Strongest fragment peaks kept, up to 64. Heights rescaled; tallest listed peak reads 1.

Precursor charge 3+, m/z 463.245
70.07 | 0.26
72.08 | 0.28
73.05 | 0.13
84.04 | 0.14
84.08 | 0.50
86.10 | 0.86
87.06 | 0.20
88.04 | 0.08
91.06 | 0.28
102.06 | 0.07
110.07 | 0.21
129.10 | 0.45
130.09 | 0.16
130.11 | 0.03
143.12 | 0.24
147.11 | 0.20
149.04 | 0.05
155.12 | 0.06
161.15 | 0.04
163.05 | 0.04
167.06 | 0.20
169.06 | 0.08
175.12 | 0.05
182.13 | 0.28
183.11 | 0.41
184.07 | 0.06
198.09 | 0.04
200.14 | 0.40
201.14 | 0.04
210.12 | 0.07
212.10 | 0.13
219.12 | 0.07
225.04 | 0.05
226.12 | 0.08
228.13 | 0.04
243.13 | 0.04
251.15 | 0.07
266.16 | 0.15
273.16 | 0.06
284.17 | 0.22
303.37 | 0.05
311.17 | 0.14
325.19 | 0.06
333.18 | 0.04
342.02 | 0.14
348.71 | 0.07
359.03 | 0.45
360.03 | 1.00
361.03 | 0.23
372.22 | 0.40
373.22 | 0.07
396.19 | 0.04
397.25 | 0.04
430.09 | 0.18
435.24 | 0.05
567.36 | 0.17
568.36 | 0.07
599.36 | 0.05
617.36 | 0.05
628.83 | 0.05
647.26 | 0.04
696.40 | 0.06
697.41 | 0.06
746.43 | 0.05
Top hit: [Acetyl]-KHGTVVLT[Phospho]ALGGI, long shot; [Acetyl]-KHGT[Phospho]VVLTALGGI, long shot; NNGSGVLEGVKADK, long shot
Annotated peaks, taking the likeliest candidate:
70.07 | 0.26 n/a
72.08 | 0.28 V immonium
73.05 | 0.13 n/a
84.04 | 0.14 n/a
84.08 | 0.50 n/a
86.10 | 0.86 L/I immonium
87.06 | 0.20 n/a
88.04 | 0.08 n/a
91.06 | 0.28 n/a
102.06 | 0.07 n/a
110.07 | 0.21 H immonium
129.10 | 0.45 n/a
130.09 | 0.16 n/a
130.11 | 0.03 n/a
143.12 | 0.24 a1
147.11 | 0.20 n/a
149.04 | 0.05 n/a
155.12 | 0.06 n/a
161.15 | 0.04 n/a
163.05 | 0.04 n/a
167.06 | 0.20 n/a
169.06 | 0.08 n/a
175.12 | 0.05 n/a
182.13 | 0.28 n/a
183.11 | 0.41 b3^2+
184.07 | 0.06 n/a
198.09 | 0.04 n/a
200.14 | 0.40 n/a
201.14 | 0.04 n/a
210.12 | 0.07 n/a
212.10 | 0.13 n/a
219.12 | 0.07 n/a
225.04 | 0.05 n/a
226.12 | 0.08 n/a
228.13 | 0.04 y3-H2O
243.13 | 0.04 n/a
251.15 | 0.07 n/a
266.16 | 0.15 n/a
273.16 | 0.06 n/a
284.17 | 0.22 n/a
303.37 | 0.05 n/a
311.17 | 0.14 n/a
325.19 | 0.06 n/a
333.18 | 0.04 n/a
342.02 | 0.14 n/a
348.71 | 0.07 n/a
359.03 | 0.45 y4
360.03 | 1.00 n/a
361.03 | 0.23 n/a
372.22 | 0.40 n/a
373.22 | 0.07 n/a
396.19 | 0.04 n/a
397.25 | 0.04 n/a
430.09 | 0.18 y5
435.24 | 0.05 n/a
567.36 | 0.17 n/a
568.36 | 0.07 n/a
599.36 | 0.05 n/a
617.36 | 0.05 n/a
628.83 | 0.05 b12^2+
647.26 | 0.04 n/a
696.40 | 0.06 n/a
697.41 | 0.06 n/a
746.43 | 0.05 n/a

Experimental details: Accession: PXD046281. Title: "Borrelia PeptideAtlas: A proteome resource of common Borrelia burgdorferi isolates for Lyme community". organism=Borreliella burgdorferi. Sample details: strain: B31-5A4; method: Q Exactive. Fragments were measured at unit resolution, so match them within 0.5 m/z.